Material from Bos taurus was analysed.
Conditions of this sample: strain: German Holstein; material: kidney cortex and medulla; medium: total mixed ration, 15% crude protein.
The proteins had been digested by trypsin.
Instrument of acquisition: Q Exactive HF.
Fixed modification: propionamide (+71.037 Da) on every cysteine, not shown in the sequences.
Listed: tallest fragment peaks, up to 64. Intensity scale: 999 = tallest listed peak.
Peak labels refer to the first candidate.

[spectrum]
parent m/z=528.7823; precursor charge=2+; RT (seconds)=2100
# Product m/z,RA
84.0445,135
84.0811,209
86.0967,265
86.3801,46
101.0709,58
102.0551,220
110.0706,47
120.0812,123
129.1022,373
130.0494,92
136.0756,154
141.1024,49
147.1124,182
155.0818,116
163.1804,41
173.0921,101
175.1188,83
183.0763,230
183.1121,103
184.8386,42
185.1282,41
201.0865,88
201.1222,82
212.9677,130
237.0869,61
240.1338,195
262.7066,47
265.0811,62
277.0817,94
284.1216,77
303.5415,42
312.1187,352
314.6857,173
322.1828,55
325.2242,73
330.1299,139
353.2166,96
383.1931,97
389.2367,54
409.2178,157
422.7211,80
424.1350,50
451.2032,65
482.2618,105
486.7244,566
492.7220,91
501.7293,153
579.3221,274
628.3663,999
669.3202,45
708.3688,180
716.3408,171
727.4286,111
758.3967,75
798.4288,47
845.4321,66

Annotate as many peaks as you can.
147.1124 y1 +K
389.2367 y3 +LE
628.3663 y6 +PAA
314.6857 y6++
727.4286 y7 +V
201.0865 b2 +EA
330.1299 b3 +E
129.1022 y1-H2O
183.0763 b2-H2O
312.1187 b3-H2O
102.0551 a1
173.0921 a2
240.1338 int(PAA)
353.2166 int(PAAL)
482.2618 int(PAALE)
84.0445 E-H2O immonium
84.0811 K-NH3 immonium
86.0967 L/I immonium

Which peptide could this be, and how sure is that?
EAEVPAALEK
Confidence: 0.99